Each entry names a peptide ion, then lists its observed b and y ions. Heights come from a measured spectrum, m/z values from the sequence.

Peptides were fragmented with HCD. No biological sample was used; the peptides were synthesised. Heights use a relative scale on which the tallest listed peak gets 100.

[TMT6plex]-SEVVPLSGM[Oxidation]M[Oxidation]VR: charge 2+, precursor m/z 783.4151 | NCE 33
644.382;100.0 = b4
545.313;62.0 = b3
446.245;50.0 = b2
175.119;27.0 = y1
317.202;18.0 = b1
922.448;13.0 = y8
274.187;9.0 = y2
854.518;8.0 = b6
941.551;4.0 = b7
998.572;4.0 = b8
741.434;3.0 = b5
1021.517;3.0 = y9
421.223;2.0 = y3
1120.585;2.0 = y10
461.728;1.0 = y8 2+

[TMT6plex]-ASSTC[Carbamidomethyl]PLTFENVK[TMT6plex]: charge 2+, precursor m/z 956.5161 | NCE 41
376.276;100.0 = y1
736.350;94.0 = b5
301.207;74.0 = b1
388.239;53.0 = b2
475.271;53.0 = b3
576.319;52.0 = b4
589.387;37.0 = y3
475.344;34.0 = y2
946.487;25.0 = b7
865.498;19.0 = y5
718.430;15.0 = y4
966.546;15.0 = y6
1047.534;14.0 = b8
1176.683;13.0 = y8
833.402;8.0 = b6
1323.645;5.0 = b10
1194.603;4.0 = b9
1437.688;4.0 = b11
1079.630;3.0 = y7
1336.713;2.0 = y9

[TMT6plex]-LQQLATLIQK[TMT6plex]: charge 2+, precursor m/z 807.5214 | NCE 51
343.254;100.0 = b1
471.313;85.0 = b2
599.371;72.0 = b3
712.456;27.0 = b4
376.276;25.0 = y1
783.493;22.0 = b5
504.334;18.0 = y2
884.540;8.0 = b6
617.418;7.0 = y3
572.369;6.0 = y8 2+
730.502;2.0 = y4
831.550;1.0 = y5

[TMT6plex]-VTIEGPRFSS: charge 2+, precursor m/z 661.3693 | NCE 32
993.500;100.0 = y9
650.326;95.0 = y6
672.413;69.0 = b4
729.434;60.0 = b5
329.239;46.0 = b1
430.286;25.0 = b2
779.368;25.0 = y7
892.452;25.0 = y8
543.370;20.0 = b3
593.304;8.0 = y5
826.487;4.0 = b6

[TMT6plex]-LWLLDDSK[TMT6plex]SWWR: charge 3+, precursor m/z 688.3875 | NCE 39
539.803;100.0 = y6 2+
597.317;76.0 = y7 2+
343.254;49.0 = b1
175.119;40.0 = y1
860.954;32.0 = y11 2+
642.418;29.0 = b3
529.334;25.0 = b2
870.529;23.0 = b5
985.556;21.0 = b6
758.942;20.0 = b9 2+
851.982;15.0 = b10 2+
715.426;14.0 = b8 2+
767.914;14.0 = y10 2+
945.022;12.0 = b11 2+
711.372;10.0 = y9 2+
755.502;8.0 = b4
361.198;6.0 = y2
634.310;6.0 = y4
654.830;5.0 = y8 2+
547.278;4.0 = y3
1078.599;3.0 = y6
1308.653;3.0 = y8
1421.737;3.0 = y9
496.287;2.0 = y5 2+
1193.626;2.0 = y7
1534.822;2.0 = y10
991.568;1.0 = y5

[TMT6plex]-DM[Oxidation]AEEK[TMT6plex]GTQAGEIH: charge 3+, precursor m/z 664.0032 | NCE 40
156.077;100.0 = y1
269.161;13.0 = y2
345.197;8.0 = b1
861.424;6.0 = b12 2+
732.874;3.0 = b9 2+
796.903;3.0 = b11 2+
455.225;2.0 = y4
589.810;2.0 = b6 2+
618.321;2.0 = b7 2+
668.845;2.0 = b8 2+
768.392;2.0 = b10 2+
492.233;1.0 = b2
526.262;1.0 = y5
563.270;1.0 = b3

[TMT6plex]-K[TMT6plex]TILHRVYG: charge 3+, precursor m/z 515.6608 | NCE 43
457.826;100.0 = b4 2+
401.284;84.0 = b3 2+
526.355;55.0 = b5 2+
344.742;46.0 = b2 2+
294.218;31.0 = b1 2+
744.415;26.0 = y6
631.331;22.0 = y5
239.103;21.0 = y2
494.272;18.0 = y4
958.547;16.0 = y8
857.499;13.0 = y7
587.428;8.0 = b1
801.560;7.0 = b3
914.644;7.0 = b4
688.476;6.0 = b2
316.169;4.0 = y5 2+

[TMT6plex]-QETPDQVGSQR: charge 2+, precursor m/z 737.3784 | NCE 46
487.271;100.0 = b2
674.358;96.0 = y6
175.119;89.0 = y1
588.319;79.0 = b3
358.229;72.0 = b1
800.399;66.0 = b5
928.457;30.0 = b6
886.438;28.0 = y8
447.231;24.0 = y4
546.299;17.0 = y5
303.178;14.0 = y2
390.210;14.0 = y3
987.485;10.0 = y9
1116.528;8.0 = y10
789.385;7.0 = y7